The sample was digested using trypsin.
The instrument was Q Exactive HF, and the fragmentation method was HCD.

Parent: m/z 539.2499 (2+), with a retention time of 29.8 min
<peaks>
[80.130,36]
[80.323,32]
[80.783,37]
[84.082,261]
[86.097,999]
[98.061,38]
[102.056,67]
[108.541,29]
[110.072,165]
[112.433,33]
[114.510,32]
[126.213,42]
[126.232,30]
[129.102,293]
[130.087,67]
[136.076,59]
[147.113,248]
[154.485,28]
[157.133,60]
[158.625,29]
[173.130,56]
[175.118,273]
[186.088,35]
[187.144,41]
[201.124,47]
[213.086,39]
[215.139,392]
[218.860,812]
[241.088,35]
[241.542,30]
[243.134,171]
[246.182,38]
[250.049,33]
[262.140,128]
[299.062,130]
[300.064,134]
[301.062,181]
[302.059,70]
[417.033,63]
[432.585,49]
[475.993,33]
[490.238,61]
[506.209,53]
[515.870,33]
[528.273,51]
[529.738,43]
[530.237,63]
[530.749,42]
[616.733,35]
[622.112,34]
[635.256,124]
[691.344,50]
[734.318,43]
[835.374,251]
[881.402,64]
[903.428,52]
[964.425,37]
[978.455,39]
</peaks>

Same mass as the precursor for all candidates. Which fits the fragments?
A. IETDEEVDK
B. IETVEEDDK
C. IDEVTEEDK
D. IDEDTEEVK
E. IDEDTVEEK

B.

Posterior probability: 99%
Ion assignments: 147.11 -> y1; 262.14 -> y2; 506.21 -> y4; 635.26 -> y5; 734.32 -> y6; 835.37 -> y7; 964.43 -> y8; 243.13 -> b2; 129.10 -> y1-H2O; 130.09 -> y1-NH3; 215.14 -> a2; 530.24 -> precursor-H2O++; 84.08 -> Imm-K-NH3; 86.10 -> Imm-L/I; 102.06 -> Imm-E